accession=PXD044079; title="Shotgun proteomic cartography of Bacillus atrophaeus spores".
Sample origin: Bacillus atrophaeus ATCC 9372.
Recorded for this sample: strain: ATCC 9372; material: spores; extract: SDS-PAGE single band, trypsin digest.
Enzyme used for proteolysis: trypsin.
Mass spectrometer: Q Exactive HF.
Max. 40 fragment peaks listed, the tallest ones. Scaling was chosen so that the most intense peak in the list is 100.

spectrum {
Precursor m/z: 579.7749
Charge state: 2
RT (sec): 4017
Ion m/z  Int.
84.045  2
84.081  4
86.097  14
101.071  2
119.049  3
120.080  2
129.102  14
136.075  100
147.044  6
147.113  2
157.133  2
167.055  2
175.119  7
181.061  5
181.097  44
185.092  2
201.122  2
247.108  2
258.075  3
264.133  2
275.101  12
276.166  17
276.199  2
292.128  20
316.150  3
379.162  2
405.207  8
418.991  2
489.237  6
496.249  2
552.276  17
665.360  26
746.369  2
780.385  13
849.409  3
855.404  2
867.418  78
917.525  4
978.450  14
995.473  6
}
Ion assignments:
175.119,y(1)
276.166,y(2)
405.207,y(3)
552.276,y(4)
665.360,y(5)
780.385,y(6)
867.418,y(7)
995.473,y(8)
292.128,b(2)
379.162,b(3)
849.409,y(7)-H2O
978.450,y(8)-NH3
489.237,y(8)-H2O^2+
275.101,b(2)-NH3
264.133,a(2)
316.150,internal-SDL
84.045,imm E-H2O
86.097,imm L/I
101.071,imm Q
120.080,imm F
136.075,imm Y
Sequence: YQSDLFETR (99%)
Modified residues: none
Chemical formula: C51H75N13O18
Theoretical neutral mass: 1157.5353 Da
Share of listed intensity explained: 77%
Cleavages seen: 8 of 8